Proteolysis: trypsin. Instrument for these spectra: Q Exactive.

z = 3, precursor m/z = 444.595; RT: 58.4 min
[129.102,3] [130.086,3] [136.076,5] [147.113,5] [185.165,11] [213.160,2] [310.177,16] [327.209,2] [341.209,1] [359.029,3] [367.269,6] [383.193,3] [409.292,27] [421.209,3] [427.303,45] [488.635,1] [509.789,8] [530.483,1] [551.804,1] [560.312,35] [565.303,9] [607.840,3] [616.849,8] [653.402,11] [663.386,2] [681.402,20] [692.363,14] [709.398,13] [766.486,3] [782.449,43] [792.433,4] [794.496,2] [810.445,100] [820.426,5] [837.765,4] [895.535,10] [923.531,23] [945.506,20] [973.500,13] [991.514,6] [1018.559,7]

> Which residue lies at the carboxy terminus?
Residue: lysine (K).

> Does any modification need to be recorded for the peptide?
Negative.

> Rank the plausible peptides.
VLTGLRPGVEYK
Confidence: almost certain

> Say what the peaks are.
129.102 y1-H2O; 130.086 y1-NH3; 136.076 imm Y; 147.113 y1; 185.165 a2; 213.160 b2; 310.177 y2; 383.193 int(PGVE); 421.209 y3-H2O; 509.789 y9 2+; 551.804 y10-NH3 2+; 560.312 y10 2+; 616.849 y11 2+; 692.363 y6; 794.496 b8

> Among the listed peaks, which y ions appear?
y1, y2, y6, y9, y10 and y11.

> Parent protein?
Tenascin-N (Tnn, Q80Z71), residues 673 to 684.

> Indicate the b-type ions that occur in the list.
b2 and b8.